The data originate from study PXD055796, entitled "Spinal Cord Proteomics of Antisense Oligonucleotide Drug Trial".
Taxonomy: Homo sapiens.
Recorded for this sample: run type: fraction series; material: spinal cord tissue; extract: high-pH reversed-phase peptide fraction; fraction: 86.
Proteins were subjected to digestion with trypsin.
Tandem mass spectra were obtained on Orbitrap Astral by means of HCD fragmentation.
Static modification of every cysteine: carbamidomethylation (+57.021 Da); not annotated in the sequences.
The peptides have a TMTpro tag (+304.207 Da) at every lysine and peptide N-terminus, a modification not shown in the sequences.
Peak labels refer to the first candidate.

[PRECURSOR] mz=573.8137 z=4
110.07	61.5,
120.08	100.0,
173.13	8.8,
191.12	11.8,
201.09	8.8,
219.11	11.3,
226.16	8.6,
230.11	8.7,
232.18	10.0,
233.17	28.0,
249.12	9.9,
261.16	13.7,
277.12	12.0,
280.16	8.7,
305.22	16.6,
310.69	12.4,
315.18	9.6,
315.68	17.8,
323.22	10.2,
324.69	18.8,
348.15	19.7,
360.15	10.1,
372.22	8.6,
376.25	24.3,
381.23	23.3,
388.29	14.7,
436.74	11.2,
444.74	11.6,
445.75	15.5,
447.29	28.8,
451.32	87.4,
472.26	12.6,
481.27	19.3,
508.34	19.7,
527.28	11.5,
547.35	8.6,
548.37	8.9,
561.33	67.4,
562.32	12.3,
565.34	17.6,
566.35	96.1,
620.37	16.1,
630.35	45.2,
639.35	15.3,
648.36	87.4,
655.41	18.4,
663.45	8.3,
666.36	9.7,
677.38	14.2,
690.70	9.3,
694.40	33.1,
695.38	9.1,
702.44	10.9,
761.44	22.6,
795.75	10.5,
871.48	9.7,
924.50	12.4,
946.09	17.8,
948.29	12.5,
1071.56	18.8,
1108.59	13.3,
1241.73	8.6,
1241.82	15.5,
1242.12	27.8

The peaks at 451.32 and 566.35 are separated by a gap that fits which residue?
The gap comes to 115.03. The residue that fits is aspartate (D), residue mass 115.03.

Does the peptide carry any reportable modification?
Nope.

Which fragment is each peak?
451.32 (y1) | 226.16 (y1++) | 566.35 (y2) | 694.40 (y3) | 924.50 (y5) | 1071.56 (y6) | 666.36 (y8++) | 376.25 (b1) | 447.29 (b2) | 561.33 (b3) | 648.36 (b4) | 761.44 (b5) | 1108.59 (b8) | 677.38 (y3-NH3) | 527.28 (y6-H2O++) | 630.35 (b4-H2O) | 620.37 (a4) | 191.12 (int AF-CO) | 201.09 (int EA) | 219.11 (int AF) | 230.11 (int TQ) | 249.12 (int FE-CO) | 261.16 (int FI) | 277.12 (int FE) | 348.15 (int EAF) | 120.08 (imm. F) | 305.22 (whole tag)

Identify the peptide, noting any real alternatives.
AANSLEAFIFETQDK
How sure: 0.99

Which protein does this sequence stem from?
Hypoxia up-regulated protein 1 (HYOU1, Q9Y4L1), residues 739 to 753.

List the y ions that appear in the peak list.
y1, y2, y3, y5, y6 and y8.

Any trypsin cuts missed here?
No.